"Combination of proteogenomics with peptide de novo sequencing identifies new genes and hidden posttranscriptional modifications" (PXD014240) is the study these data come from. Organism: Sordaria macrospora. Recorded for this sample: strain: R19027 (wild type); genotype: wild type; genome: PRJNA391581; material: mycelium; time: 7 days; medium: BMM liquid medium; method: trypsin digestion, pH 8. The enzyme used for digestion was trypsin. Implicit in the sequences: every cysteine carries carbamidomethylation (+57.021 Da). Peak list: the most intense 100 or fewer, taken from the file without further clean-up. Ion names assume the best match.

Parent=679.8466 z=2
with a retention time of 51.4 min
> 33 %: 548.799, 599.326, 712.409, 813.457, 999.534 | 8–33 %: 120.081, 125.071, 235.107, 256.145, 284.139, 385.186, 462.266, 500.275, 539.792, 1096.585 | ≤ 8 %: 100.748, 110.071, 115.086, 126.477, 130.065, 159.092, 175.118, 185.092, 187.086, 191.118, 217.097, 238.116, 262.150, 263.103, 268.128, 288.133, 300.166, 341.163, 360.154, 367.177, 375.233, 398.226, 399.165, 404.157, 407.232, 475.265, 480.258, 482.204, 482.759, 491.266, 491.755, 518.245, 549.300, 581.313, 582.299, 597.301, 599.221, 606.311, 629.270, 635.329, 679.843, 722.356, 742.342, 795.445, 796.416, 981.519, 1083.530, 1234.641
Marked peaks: 175.12 y1, 262.15 y2, 375.23 y3, 462.27 y4, 599.33 y5, 300.17 y5++, 712.41 y6, 813.46 y7, 407.23 y7++, 999.53 y8, 500.28 y8++, 1096.59 y9, 548.80 y9++, 606.31 y10++, 263.10 b2, 360.15 b3, 581.31 y5-H2O, 582.30 y5-NH3, 795.45 y7-H2O, 398.23 y7-H2O++, 981.52 y8-H2O, 491.27 y8-H2O++, 491.76 y8-NH3++, 539.79 y9-H2O++, 597.30 y10-H2O++, 629.27 b5-H2O, 235.11 a2, 679.84 parent++, 256.15 int. PW-CO, 284.14 int. PW, 288.13 int. WT, 367.18 int. PWT-H2O, 385.19 int. PWT, 399.17 int. DPW, 635.33 int. PWTIH, 722.36 int. PWTIHS, 110.07 H immonium, 120.08 F immonium, 159.09 W immonium, 549.30 y9++ M+1
Candidate: FDPWTIHSLSR [99%]
Modifications: none; Formula: C63H91N17O17; Calculated mass: 1357.6779 Da; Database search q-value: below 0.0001; Organism: Sordaria macrospora; Measured neutral mass: 1357.679 Da